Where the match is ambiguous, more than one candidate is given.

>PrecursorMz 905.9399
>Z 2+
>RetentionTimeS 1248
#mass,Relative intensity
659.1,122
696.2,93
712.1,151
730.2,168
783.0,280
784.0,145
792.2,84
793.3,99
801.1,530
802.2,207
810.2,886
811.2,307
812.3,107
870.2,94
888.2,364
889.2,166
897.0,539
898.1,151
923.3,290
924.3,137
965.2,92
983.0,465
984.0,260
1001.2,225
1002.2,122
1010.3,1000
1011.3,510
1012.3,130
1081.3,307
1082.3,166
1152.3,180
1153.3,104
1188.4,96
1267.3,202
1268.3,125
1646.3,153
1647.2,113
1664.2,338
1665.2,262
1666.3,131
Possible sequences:
1. SLDDLDAASINTDYAVK, probability 99%
PTMs: none | Error: +1.1 ppm | Backbone bonds with an ion: 7 of 16 | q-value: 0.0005 | Neutral mass: 1809.865 Da
Peak labels: 659.1: b6; 696.2: y6; 712.1: b7-18; 730.2: b7; 792.2: y7-18; 801.1: b8; 802.2: b8 isotope; 810.2: y7; 811.2: y7 isotope; 870.2: b9-18; 888.2: b9; 889.2: b9 isotope; 897.0: prec-18^2; 923.3: y8; 924.3: y8 isotope; 1001.2: b10; 1002.2: b10 isotope; 1010.3: y9; 1011.3: y9 isotope; 1081.3: y10; 1082.3: y10 isotope; 1152.3: y11; 1153.3: y11 isotope; 1267.3: y12; 1268.3: y12 isotope

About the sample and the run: The digesting enzyme was trypsin. The instrument used was LTQ Orbitrap. Fragments were measured at unit resolution, so match them within 0.5 m/z.